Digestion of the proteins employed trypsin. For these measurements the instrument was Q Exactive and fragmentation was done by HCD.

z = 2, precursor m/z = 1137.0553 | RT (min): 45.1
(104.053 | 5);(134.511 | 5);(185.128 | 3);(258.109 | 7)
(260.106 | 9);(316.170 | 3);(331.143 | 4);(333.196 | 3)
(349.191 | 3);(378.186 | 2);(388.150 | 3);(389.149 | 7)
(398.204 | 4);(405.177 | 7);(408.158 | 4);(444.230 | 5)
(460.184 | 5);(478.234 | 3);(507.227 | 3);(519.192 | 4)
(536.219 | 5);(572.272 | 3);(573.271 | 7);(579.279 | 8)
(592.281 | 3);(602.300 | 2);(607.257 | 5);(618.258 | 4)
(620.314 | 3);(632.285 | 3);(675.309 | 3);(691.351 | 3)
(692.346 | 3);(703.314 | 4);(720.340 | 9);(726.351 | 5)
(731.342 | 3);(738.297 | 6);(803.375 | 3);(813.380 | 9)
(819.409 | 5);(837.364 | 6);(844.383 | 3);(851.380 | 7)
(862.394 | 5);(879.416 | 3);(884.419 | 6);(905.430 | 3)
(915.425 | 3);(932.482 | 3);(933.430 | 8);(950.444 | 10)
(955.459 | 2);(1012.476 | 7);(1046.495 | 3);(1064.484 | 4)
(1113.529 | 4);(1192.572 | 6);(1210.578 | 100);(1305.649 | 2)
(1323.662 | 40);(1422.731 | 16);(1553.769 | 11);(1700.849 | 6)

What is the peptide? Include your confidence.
{"LAMQEFMVLPTGAASFTEAMK": 0.99}

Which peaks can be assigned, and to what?
104.05 is imm M; 185.13 is b2; 258.11 is int QE; 260.11 is int MQ; 316.17 is b3; 331.14 is int AMQ; 349.19 is y3; 378.19 is int FMV; 389.15 is int MQE; 398.20 is int PTGAA; 405.18 is int QEF; 408.16 is int EFM; 444.23 is b4; 460.18 is int AMQE; 478.23 is y4; 507.23 is int EFMV; 536.22 is int MQEF; 573.27 is b5; 579.28 is y5; 692.35 is a6; 703.31 is b6-NH3; 720.34 is b6; 726.35 is y6; 813.38 is y7; 851.38 is b7; 884.42 is y8; 933.43 is b8-NH3; 950.44 is b8; 955.46 is y9; 1012.48 is y10; 1046.50 is b9-NH3; 1113.53 is y11; 1192.57 is y12-H2O; 1210.58 is y12; 1305.65 is y13-H2O; 1323.66 is y13; 1422.73 is y14; 1553.77 is y15; 1700.85 is y16

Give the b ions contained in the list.
b2, b3, b4, b5, b6, b7 and b8.

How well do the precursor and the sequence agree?
With a calculated m/z of 1137.0544, the error comes to +0.8 ppm.